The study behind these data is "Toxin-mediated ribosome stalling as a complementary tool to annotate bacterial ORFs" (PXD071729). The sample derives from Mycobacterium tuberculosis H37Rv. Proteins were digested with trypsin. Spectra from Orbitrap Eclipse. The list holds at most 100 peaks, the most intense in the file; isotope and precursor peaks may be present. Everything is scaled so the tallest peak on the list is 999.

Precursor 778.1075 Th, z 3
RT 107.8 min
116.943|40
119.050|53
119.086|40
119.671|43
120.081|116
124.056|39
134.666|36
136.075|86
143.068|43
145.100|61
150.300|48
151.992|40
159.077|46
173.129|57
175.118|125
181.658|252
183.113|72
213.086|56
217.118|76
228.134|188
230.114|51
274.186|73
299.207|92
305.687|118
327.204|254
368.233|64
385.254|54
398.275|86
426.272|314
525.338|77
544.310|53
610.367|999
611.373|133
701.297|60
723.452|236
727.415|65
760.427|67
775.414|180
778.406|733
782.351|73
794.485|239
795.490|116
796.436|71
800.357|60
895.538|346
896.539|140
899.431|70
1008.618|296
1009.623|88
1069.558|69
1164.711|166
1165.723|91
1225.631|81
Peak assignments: 610.367 y5, 895.538 y8, 426.272 b5, 1008.618 y9, 327.204 b4, 794.485 y7, 723.452 y6, 228.134 b3, 1164.711 y11, 896.539 y8 iso1, 611.373 y5 iso1, 175.118 y1, 305.687 y5^2+, 795.490 y7 iso1, 299.207 a4, 1165.723 y11 iso1, 1009.623 y9 iso1, 398.275 a5, 1225.631 b13, 525.338 b6, 368.233 y3-NH3, 213.086 internal-PD, 385.254 y3, 159.077 internal-GT
Possible peptides:
1. GAVVVVGTC(cam)PDLGVITAIPQPLR [99%]
PTMs: carbamidomethylation on C9; Molecular formula: C104H178N28O30S; Calculated mass: 2331.2984 Da; Precursor error: +1.0 ppm; Share of listed intensity explained: 62%; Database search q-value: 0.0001; Protein: GDSL-like esterase Rv1075c (Rv1075c, O53423); Protein's organism: Mycobacterium tuberculosis; Residues whose order the peaks leave open: G1-V3, G7-L12, P19-Q20, P21-L22